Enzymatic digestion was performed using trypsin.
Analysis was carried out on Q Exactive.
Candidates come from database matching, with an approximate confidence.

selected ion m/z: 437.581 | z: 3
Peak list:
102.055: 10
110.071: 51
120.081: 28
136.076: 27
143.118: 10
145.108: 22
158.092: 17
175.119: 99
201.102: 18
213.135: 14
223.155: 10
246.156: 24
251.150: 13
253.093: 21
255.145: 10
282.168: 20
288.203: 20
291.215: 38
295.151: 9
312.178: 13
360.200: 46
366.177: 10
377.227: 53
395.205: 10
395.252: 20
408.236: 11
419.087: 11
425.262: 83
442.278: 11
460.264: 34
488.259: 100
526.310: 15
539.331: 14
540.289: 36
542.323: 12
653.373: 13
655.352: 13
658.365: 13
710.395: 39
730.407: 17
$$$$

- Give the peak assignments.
  175.119: y(1) | 288.203: y(2) | 425.262: y(3) | 213.135: y(3)^2 | 540.289: y(4) | 653.373: y(5) | 710.395: y(6) | 246.156: b(1) | 360.200: b(3) | 488.259: b(4) | 658.365: b(6) | 158.092: y(1)-NH3 | 408.236: y(3)-NH3 | 460.264: a(4) | 223.155: int. HL-CO | 251.150: int. HL | 253.093: int. DH | 366.177: int. LDH | 110.071: imm. H | 145.108: tag ion

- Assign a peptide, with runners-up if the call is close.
  (+144.10)-TGGQLGLDHLR
Est. probability: 0.99
Close rivals: n/a

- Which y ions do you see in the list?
  y1, y2, y3, y4, y5 and y6.

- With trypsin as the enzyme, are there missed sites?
  Missed cleavages: none.

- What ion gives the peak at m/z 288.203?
  m/z 288.203 is labelled y(2), which refers to the last 2 residues (LR), charge 1+.